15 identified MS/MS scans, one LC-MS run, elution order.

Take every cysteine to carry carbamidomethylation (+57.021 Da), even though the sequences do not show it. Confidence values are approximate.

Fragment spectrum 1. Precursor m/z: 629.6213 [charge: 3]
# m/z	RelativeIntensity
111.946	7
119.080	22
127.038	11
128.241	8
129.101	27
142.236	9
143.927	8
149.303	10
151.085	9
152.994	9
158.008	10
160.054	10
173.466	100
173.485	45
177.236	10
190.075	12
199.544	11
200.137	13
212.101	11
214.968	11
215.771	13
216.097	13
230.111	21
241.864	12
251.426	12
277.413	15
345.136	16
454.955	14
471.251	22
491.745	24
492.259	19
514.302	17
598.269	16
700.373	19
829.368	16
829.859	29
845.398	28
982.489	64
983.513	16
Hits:
  TQDESSQEPNAADNRPK, probable, 90%
Calculated monoisotopic mass: 1885.8402 Da
Neutral mass: 1885.842 Da
Order not shown by the fragments: T1-Q2, E4-E8, P9-A11, A12-D13, N14-K17
Annotated peaks: 129.101 is y_1-H2O, 212.101 is b_2-H2O, 230.111 is b_2, 345.136 is b_3, 491.745 is y_9++, 514.302 is y_4, 700.373 is y_6, 829.368 is y_15++, 982.489 is y_9

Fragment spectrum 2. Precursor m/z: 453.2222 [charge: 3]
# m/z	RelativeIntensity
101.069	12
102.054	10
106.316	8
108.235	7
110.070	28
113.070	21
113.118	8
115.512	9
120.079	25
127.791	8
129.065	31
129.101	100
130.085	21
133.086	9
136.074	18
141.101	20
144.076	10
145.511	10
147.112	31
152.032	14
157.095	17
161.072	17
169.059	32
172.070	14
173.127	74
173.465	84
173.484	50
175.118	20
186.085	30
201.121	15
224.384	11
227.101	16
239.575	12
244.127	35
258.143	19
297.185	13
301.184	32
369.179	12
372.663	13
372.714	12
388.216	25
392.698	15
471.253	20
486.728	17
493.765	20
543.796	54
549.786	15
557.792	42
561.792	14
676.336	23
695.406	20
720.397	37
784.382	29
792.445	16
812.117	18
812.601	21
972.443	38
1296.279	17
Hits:
  GQTVGMGTTHSPGK, probable, 90%
Calculated monoisotopic mass: 1356.6456 Da
Neutral mass: 1356.645 Da
Order not shown by the fragments: G1-Q2, T3-V4, G5-M6, G7-H10, P12-G13
Annotated peaks: 101.069 is immonium Q, 110.070 is immonium H, 129.101 is y_1-H2O, 130.085 is y_1-NH3, 147.112 is y_1, 169.059 is b_2-NH3, 186.085 is b_2, 258.143 is TVG internal, 301.184 is y_3, 388.216 is y_4, 392.698 is y_8++, 486.728 is y_10++, 784.382 is y_8, 972.443 is y_10

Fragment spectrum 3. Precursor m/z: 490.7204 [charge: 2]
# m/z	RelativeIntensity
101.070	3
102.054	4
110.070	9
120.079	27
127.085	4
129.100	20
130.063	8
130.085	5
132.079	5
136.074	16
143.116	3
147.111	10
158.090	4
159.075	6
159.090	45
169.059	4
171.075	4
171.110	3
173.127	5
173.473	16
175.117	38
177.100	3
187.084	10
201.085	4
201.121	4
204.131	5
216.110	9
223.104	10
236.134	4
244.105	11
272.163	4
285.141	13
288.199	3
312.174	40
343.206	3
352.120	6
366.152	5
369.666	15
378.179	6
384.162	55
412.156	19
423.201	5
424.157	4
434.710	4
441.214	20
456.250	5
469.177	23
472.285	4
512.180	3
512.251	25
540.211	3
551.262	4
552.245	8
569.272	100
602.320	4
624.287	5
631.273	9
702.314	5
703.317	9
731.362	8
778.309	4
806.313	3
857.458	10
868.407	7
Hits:
  (pyro)-QGGWGAEHR, confident, 99%
Calculated monoisotopic mass: 979.4260 Da
Neutral mass: 979.426 Da
Order not shown by the fragments: Q1-G2
Annotated peaks: 101.070 is immonium Q, 102.054 is immonium E, 110.070 is immonium H, 158.090 is y_1-NH3, 159.090 is immonium W, 169.059 is b_2, 175.117 is y_1, 201.085 is AE internal, 216.110 is GW-CO internal, 244.105 is GW internal, 285.141 is y_5++, 312.174 is y_2, 369.666 is y_6-NH3++, 378.179 is y_6++, 384.162 is a_4, 412.156 is b_4, 423.201 is y_3-H2O, 441.214 is y_3, 469.177 is b_5, 512.251 is y_4, 540.211 is b_6, 551.262 is y_5-H2O, 552.245 is y_5-NH3, 569.272 is y_5, 806.313 is b_8

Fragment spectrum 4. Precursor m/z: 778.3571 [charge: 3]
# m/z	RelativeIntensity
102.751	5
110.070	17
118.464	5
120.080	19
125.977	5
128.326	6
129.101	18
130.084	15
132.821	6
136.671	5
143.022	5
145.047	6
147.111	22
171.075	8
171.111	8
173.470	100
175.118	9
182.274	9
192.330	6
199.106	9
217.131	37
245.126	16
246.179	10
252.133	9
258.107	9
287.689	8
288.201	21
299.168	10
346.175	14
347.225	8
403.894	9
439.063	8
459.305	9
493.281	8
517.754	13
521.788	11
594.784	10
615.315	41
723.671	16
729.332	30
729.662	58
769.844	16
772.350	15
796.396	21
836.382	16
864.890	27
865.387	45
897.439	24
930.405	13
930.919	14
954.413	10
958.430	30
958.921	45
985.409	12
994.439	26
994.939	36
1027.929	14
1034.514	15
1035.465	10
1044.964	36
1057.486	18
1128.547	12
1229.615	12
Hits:
  FPTAGMGSTSSSTSHTSSSTSTVK, confident, 99%
Calculated monoisotopic mass: 2332.0489 Da
Protein: Fibrinogen alpha chain (H4Q32_005523, A0ABQ8N0W6)
Protein's organism: Labeo rohita
Neutral mass: 2332.049 Da
Order not shown by the fragments: S8-S14, S17-S21
Annotated peaks: 110.070 is immonium H, 120.080 is immonium F, 129.101 is y_1-H2O, 130.084 is y_1-NH3, 147.111 is y_1, 217.131 is a_2, 245.126 is b_2, 246.179 is y_2, 346.175 is b_3, 347.225 is y_3, 517.754 is y_10++, 729.332 is y_23+++, 729.662 is y_23+++ isotope, 772.350 is precursor-H2O+++, 796.396 is y_8, 836.382 is y_17++, 864.890 is y_18++, 865.387 is y_18++ isotope, 897.439 is y_9, 930.405 is y_19++, 958.921 is y_20++, 994.439 is y_21++, 994.939 is y_21++ isotope, 1034.514 is y_10, 1044.964 is y_22++

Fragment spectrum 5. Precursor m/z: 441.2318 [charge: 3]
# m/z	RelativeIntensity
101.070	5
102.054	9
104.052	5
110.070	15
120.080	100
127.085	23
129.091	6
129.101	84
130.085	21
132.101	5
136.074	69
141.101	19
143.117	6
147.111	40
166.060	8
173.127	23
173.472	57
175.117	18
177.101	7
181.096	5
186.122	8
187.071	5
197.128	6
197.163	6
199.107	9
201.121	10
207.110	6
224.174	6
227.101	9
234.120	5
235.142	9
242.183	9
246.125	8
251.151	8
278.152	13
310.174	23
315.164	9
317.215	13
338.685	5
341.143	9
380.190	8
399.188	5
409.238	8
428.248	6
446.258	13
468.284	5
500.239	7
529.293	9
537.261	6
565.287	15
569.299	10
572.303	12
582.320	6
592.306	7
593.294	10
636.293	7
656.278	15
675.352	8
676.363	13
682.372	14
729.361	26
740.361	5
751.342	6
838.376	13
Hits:
  KLPENFM(ox)EGLK, confident, 99%
Calculated monoisotopic mass: 1320.6748 Da
Neutral mass: 1320.674 Da
Order not shown by the fragments: K1-L2, P3-E4, G9-L10
Annotated peaks: 102.054 is immonium E, 104.052 is immonium M, 120.080 is immonium F, 129.101 is y_1-H2O, 130.085 is y_1-NH3, 147.111 is y_1, 224.174 is b_2-H2O, 242.183 is b_2, 317.215 is y_3, 341.143 is PEN internal, 428.248 is y_4-H2O, 446.258 is y_4, 468.284 is b_4, 529.293 is y_5-CH4SO, 565.287 is b_5-NH3, 582.320 is b_5, 593.294 is y_5, 676.363 is y_6-CH4SO, 740.361 is y_6

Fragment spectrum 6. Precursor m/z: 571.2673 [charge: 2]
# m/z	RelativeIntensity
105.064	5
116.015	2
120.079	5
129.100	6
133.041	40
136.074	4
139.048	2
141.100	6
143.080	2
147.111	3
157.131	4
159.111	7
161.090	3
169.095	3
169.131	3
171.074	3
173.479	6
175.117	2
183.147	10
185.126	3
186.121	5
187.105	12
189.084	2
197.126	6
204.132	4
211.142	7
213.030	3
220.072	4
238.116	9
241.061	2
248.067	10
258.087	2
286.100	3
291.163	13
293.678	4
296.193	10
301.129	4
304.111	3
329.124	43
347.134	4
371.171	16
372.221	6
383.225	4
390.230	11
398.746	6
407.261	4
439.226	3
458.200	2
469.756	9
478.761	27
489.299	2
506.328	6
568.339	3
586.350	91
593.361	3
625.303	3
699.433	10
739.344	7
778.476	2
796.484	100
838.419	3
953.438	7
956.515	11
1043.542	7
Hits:
  STDVNWYTR, probable, 90%
Calculated monoisotopic mass: 1140.5200 Da
Neutral mass: 1140.520 Da
Order not shown by the fragments: S1-T2, Y7-T8
Annotated peaks: 136.074 is immonium Y, 161.090 is a_2, 171.074 is b_2-H2O, 175.117 is y_1, 189.084 is b_2, 286.100 is b_3-H2O, 304.111 is b_3, 439.226 is y_3, 625.303 is y_4, 739.344 is y_5, 838.419 is y_6, 953.438 is y_7
Probably mixed in: VSCPIPVVSGK (2+, m/z 571.82): 147.111 is y_1, 187.105 is b_2, 204.132 is y_2, 291.163 is y_3, 347.134 is b_3, 390.230 is y_4, 489.299 is y_5, 586.350 is y_6, 699.433 is y_7, 796.484 is y_8, 956.515 is y_9, 1043.542 is y_10

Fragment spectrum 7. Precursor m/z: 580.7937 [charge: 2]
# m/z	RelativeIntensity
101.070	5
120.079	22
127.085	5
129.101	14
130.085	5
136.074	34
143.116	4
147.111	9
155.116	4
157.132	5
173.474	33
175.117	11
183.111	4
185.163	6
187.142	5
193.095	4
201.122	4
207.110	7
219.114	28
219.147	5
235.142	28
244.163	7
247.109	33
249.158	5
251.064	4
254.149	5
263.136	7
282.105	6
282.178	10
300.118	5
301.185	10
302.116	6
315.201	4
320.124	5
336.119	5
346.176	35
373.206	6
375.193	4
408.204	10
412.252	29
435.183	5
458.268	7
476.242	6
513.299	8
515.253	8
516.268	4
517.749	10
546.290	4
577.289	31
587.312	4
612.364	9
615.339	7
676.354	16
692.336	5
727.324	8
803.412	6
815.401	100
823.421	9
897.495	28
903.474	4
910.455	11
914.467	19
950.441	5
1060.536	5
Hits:
  M(ox)VVPMESPVR, confident, 99%
Calculated monoisotopic mass: 1159.5730 Da
Protein: Cytochrome c oxidase subunit 2 (COX2, H9C4W7)
Protein's organism: Labeo rohita
Neutral mass: 1159.573 Da
Order not shown by the fragments: M1-V2, P4-M5, S7-V9
Annotated peaks: 175.117 is y_1, 183.111 is b_2-CH4SO, 219.114 is a_2, 247.109 is b_2, 282.178 is b_3-CH4SO, 346.176 is b_3, 408.204 is y_7++, 458.268 is y_4, 587.312 is y_5, 815.401 is y_7, 914.467 is y_8

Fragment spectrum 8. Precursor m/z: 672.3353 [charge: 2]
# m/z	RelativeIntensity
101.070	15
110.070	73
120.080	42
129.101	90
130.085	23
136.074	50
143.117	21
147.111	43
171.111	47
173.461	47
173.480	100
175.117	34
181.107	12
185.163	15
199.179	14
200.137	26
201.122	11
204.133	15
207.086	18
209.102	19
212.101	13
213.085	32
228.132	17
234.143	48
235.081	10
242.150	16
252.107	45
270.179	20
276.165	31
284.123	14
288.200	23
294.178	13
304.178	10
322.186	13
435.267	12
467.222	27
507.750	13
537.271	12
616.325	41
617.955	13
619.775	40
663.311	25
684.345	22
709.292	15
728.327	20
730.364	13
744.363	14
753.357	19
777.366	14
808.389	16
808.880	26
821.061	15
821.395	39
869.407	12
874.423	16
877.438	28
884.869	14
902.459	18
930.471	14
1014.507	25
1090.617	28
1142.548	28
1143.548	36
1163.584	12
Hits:
  (ac)-TSVHFNPGLDSK, confident, 99%
Calculated monoisotopic mass: 1342.6517 Da
Protein: Phosphatidylinositol 3,4,5-trisphosphate 3-phosphatase TPTE2-like protein (ROHU_012122, A0A498LFB3)
Protein's organism: Labeo rohita
Neutral mass: 1342.656 Da
Order not shown by the fragments: T1-V3, P7-D10
Annotated peaks: 110.070 is immonium H, 120.080 is immonium F, 129.101 is y_1-H2O, 130.085 is y_1-NH3, 147.111 is y_1, 213.085 is b_2-H2O, 234.143 is y_2, 467.222 is b_4, 507.750 is y_9++, 616.325 is y_6, 728.327 is b_6, 730.364 is y_7, 877.438 is y_8

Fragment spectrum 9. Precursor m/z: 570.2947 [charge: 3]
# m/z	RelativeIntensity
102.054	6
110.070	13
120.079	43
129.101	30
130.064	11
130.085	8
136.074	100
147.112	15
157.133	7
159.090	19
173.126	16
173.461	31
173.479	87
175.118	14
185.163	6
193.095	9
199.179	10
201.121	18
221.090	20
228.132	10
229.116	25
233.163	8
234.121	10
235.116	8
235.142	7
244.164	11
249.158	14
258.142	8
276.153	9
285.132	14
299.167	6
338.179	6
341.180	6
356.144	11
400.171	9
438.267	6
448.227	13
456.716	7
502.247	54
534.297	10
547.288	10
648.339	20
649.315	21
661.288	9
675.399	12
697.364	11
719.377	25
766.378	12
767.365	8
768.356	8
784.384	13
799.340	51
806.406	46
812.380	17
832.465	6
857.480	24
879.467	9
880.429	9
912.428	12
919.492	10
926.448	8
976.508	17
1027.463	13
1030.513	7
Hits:
  VTHPVYSLYFPEEK, probable, 90%
Calculated monoisotopic mass: 1707.8508 Da
Protein: Translocation protein SEC63 homolog (ROHU_027265, A0A498M794)
Protein's organism: Labeo rohita
Neutral mass: 1707.862 Da
Order not shown by the fragments: V1-T2, P4-V5, P11-E12
Annotated peaks: 102.054 is immonium E, 110.070 is immonium H, 120.079 is immonium F, 129.101 is y_1-H2O, 130.085 is y_1-NH3, 136.074 is immonium Y, 147.112 is y_1, 173.126 is a_2, 201.121 is b_2, 258.142 is y_2-H2O, 276.153 is y_2, 338.179 is b_3, 356.144 is PEE internal, 502.247 is y_4, 534.297 is b_5, 649.315 is y_5, 697.364 is b_6, 766.378 is b_7-H2O, 784.384 is b_7, 812.380 is y_6, 879.467 is b_8-H2O

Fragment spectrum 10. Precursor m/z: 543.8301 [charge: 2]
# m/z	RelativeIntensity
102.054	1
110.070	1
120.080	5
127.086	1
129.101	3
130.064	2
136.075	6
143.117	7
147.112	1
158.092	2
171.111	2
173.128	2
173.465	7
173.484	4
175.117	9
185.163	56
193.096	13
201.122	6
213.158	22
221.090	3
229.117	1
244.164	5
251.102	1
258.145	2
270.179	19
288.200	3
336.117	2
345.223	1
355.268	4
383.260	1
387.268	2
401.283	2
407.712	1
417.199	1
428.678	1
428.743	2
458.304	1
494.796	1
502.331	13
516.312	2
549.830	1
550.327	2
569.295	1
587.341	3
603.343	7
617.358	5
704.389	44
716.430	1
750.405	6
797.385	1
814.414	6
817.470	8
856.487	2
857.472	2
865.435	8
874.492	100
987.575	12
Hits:
  VLGISDTLIR, confident, 99%
Calculated monoisotopic mass: 1085.6445 Da
Neutral mass: 1085.646 Da
Order not shown by the fragments: none
Annotated peaks: 143.117 is LG-CO internal, 158.092 is y_1-NH3, 171.111 is LG internal, 173.128 is IS-CO internal, 175.117 is y_1, 185.163 is a_2, 201.122 is IS internal, 213.158 is b_2, 258.145 is GIS internal, 270.179 is b_3, 288.200 is y_2, 355.268 is a_4, 383.260 is b_4, 401.283 is y_3, 428.743 is y_8-H2O++, 502.331 is y_4, 617.358 is y_5, 704.389 is y_6, 817.470 is y_7, 856.487 is y_8-H2O, 857.472 is y_8-NH3, 874.492 is y_8, 987.575 is y_9

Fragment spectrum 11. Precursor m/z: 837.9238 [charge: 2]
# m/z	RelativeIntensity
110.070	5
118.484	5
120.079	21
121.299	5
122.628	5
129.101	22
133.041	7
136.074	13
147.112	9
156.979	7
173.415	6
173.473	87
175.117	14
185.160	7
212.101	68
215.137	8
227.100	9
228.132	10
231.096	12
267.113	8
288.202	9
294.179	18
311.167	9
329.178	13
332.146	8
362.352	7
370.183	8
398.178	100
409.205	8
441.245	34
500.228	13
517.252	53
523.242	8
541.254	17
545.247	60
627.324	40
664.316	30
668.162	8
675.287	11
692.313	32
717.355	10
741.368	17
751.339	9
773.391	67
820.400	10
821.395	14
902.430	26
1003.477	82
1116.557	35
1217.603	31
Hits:
  GGLTETLTEPECVLR, confident, 99%
Calculated monoisotopic mass: 1673.8294 Da
Protein: Coronin (H4Q32_027423, A0ABQ8MXJ3)
Protein's organism: Labeo rohita
Neutral mass: 1673.833 Da
Order not shown by the fragments: G1-L3, P10-V13
Annotated peaks: 133.041 is immonium C(cam), 175.117 is y_1, 228.132 is b_3, 288.202 is y_2, 311.167 is b_4-H2O, 329.178 is b_4, 541.254 is b_6-H2O, 773.391 is b_8, 902.430 is b_9, 1003.477 is y_8, 1116.557 is y_9, 1217.603 is y_10

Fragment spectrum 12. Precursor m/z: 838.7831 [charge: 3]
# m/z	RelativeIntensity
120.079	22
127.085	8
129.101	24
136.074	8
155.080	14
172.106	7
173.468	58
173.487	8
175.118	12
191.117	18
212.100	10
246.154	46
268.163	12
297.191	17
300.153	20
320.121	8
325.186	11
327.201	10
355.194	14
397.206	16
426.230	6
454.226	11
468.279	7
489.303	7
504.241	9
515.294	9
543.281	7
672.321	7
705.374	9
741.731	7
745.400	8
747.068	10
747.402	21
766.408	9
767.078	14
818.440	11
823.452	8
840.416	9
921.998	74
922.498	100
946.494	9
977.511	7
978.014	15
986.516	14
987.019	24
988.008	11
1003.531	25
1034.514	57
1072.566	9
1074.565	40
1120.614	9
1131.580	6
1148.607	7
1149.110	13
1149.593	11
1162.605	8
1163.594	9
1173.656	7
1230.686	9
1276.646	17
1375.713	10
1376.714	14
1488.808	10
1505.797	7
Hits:
  AFGPGLEPTGVIVNKPTQFTVDAR, probable, 90%
Calculated monoisotopic mass: 2513.3278 Da
Neutral mass: 2513.327 Da
Order not shown by the fragments: A1-F2, P4-L6, P8-V11, P16-F19, T20-D22
Annotated peaks: 120.079 is immonium F, 175.118 is y_1, 191.117 is a_2, 212.100 is GPG internal, 246.154 is y_2, 268.163 is PGL internal, 325.186 is GPGL internal, 327.201 is IVN internal, 355.194 is PTGV internal, 397.206 is PGLE internal, 468.279 is PTGVI internal, 543.281 is y_5-H2O, 672.321 is b_7, 747.068 is y_21+++, 747.402 is y_21+++ isotope, 921.998 is y_17++, 922.498 is y_17++ isotope, 977.511 is b_19++, 978.014 is y_18-NH3++, 986.516 is y_18++, 987.019 is y_18++ isotope, 1034.514 is y_9, 1148.607 is y_22++, 1149.110 is y_22++ isotope, 1162.605 is y_10, 1276.646 is y_11, 1375.713 is y_12, 1376.714 is y_12 isotope, 1488.808 is y_13
Probably mixed in: LADFGVAGQLTDTQIK (2+, m/z 838.95): 300.153 is b_3, 504.241 is b_5, 705.374 is y_6, 1003.531 is y_9, 1074.565 is y_10

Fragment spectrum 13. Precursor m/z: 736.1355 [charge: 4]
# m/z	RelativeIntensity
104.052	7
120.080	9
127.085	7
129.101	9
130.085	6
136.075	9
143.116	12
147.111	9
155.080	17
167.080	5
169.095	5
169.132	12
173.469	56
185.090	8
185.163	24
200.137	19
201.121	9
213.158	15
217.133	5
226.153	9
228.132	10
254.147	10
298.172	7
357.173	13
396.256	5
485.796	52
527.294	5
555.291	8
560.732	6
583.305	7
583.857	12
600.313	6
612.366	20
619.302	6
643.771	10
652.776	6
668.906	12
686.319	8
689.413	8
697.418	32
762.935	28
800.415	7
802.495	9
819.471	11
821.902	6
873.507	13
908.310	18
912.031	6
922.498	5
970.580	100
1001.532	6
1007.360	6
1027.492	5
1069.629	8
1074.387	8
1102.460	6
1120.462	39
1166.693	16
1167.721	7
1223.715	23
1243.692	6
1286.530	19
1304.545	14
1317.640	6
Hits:
  IVSYHTSGCDPSIMGIGPVPAITEALKK, probable, 90%
Calculated monoisotopic mass: 2940.5089 Da
Neutral mass: 2940.513 Da
Order not shown by the fragments: I1-V2, S3-H5, T6-D10, P11-S12, P18-V19, P20-A21, T23-K27
Annotated peaks: 104.052 is immonium M, 127.085 is GP-CO internal, 129.101 is y_1-H2O, 130.085 is y_1-NH3, 136.075 is immonium Y, 147.111 is y_1, 155.080 is GP internal, 167.080 is PS-H2O internal, 169.095 is PA internal, 185.090 is PS internal, 185.163 is a_2, 201.121 is SI internal, 213.158 is b_2, 228.132 is GIG internal, 254.147 is GPV internal, 298.172 is PSI internal, 485.796 is y_9++, 560.732 is b_10++, 583.305 is PAITEA internal, 583.857 is y_11++, 600.313 is b_5, 612.366 is y_12++, 643.771 is b_12-H2O++, 652.776 is b_12++, 668.906 is y_13++, 689.413 is y_6, 697.418 is y_14++, 762.935 is y_15++, 802.495 is y_7, 819.471 is y_16++, 970.580 is y_9, 1102.460 is b_10-H2O, 1120.462 is b_10, 1166.693 is y_11, 1223.715 is y_12, 1286.530 is b_12-H2O, 1304.545 is b_12

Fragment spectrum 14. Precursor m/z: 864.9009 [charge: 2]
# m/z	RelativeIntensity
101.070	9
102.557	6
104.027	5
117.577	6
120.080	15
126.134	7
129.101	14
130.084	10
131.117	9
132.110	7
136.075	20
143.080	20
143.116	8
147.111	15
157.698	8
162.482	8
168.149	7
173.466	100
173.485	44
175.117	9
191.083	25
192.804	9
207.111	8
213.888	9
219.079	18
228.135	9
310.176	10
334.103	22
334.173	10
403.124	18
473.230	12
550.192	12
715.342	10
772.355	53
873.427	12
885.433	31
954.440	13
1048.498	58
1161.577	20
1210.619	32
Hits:
  SMDSFIYLGQNYYK, confident, 99%
Calculated monoisotopic mass: 1727.7865 Da
Neutral mass: 1727.787 Da
Order not shown by the fragments: S1-M2, S4-F5, Q10-N11
Annotated peaks: 101.070 is immonium Q, 120.080 is immonium F, 129.101 is y_1-H2O, 130.084 is y_1-NH3, 136.075 is immonium Y, 147.111 is y_1, 191.083 is a_2, 219.079 is b_2, 310.176 is y_2, 334.103 is b_3, 334.173 is YLG internal, 403.124 is b_4-H2O, 473.230 is y_3, 550.192 is b_5-H2O, 715.342 is y_5, 772.355 is y_6, 885.433 is y_7, 1048.498 is y_8, 1161.577 is y_9

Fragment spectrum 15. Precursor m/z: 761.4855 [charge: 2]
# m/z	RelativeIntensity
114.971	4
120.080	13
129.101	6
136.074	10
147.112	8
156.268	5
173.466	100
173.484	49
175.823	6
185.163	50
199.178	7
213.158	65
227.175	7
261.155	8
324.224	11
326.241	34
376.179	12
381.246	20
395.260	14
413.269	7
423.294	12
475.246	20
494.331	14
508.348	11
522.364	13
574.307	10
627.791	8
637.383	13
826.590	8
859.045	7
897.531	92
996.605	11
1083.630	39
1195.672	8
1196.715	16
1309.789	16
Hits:
  VILLSVPLLVVDNK, confident, 99%
Calculated monoisotopic mass: 1520.9542 Da
Protein: Coatomer subunit alpha (ROHU_036037, A0A498LPI1)
Protein's organism: Labeo rohita
Neutral mass: 1520.956 Da
Order not shown by the fragments: V1-I2, P7-V10
Annotated peaks: 129.101 is y_1-H2O, 147.112 is y_1, 185.163 is a_2, 199.178 is IL-CO internal, 213.158 is b_2, 227.175 is IL internal, 261.155 is y_2, 324.224 is PLL internal, 326.241 is b_3, 376.179 is y_3, 413.269 is LLSV internal, 423.294 is VPLL internal, 475.246 is y_4, 508.348 is b_5-H2O, 522.364 is PLLVV internal, 637.383 is PLLVVD internal, 897.531 is y_8, 996.605 is y_9, 1083.630 is y_10, 1196.715 is y_11, 1309.789 is y_12

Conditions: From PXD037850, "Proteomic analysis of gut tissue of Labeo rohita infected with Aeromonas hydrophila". Source species: Labeo rohita. Conditions of this sample: material: intestine tissue; treatment: vehicle (PBS injection); time: 48 hours post infection. The peptides come from proteins digested with trypsin. Setup: Orbitrap Fusion, HCD.